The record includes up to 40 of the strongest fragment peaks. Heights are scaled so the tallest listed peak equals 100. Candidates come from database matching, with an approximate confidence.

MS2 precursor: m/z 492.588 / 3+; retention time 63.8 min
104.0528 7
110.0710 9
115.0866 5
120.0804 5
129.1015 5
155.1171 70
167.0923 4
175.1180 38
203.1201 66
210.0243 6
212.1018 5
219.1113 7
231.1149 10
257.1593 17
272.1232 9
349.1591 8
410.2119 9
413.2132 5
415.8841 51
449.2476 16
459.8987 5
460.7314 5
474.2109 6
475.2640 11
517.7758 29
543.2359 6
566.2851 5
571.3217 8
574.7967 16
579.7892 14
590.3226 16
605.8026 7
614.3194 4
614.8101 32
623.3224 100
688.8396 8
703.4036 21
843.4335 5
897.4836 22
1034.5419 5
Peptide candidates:
1. VMPNHH[Carbamidomethyl]LSQTVR: highly likely, 90%
Mods: carbamidomethylation on H6; Monoisotopic mass: 1474.7463 Da; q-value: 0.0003; Observed mass: 1474.742 Da; Order not fixed by the main ion series: S8-V11
Matched peaks:
104.0528 7 immonium M
110.0710 9 immonium H
115.0866 5 unassigned
120.0804 5 unassigned
129.1015 5 unassigned
155.1171 70 unassigned
167.0923 4 unassigned
175.1180 38 y1
203.1201 66 a2
210.0243 6 unassigned
212.1018 5 internal-PN
219.1113 7 unassigned
231.1149 10 b2
257.1593 17 y2-NH3
272.1232 9 unassigned
349.1591 8 internal-PNH
410.2119 9 unassigned
413.2132 5 unassigned
415.8841 51 y10^3
449.2476 16 y7^2
459.8987 5 unassigned
460.7314 5 unassigned
474.2109 6 unassigned
475.2640 11 unassigned
517.7758 29 y8^2
543.2359 6 internal-PNHH[Carbamidomethyl]
566.2851 5 y9-NH3^2
571.3217 8 unassigned
574.7967 16 y9^2
579.7892 14 unassigned
590.3226 16 y5
605.8026 7 unassigned
614.3194 4 y10-H2O^2
614.8101 32 y10-NH3^2
623.3224 100 y10^2
688.8396 8 y11^2
703.4036 21 y6
843.4335 5 unassigned
897.4836 22 y7
1034.5419 5 y8

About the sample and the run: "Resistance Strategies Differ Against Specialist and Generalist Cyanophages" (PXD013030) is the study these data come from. Sample details: organism: Synechococcus; treatment: cyanophage infection. Cleavage enzyme: trypsin. Fragmentation was carried out by HCD, with Q Exactive as the instrument.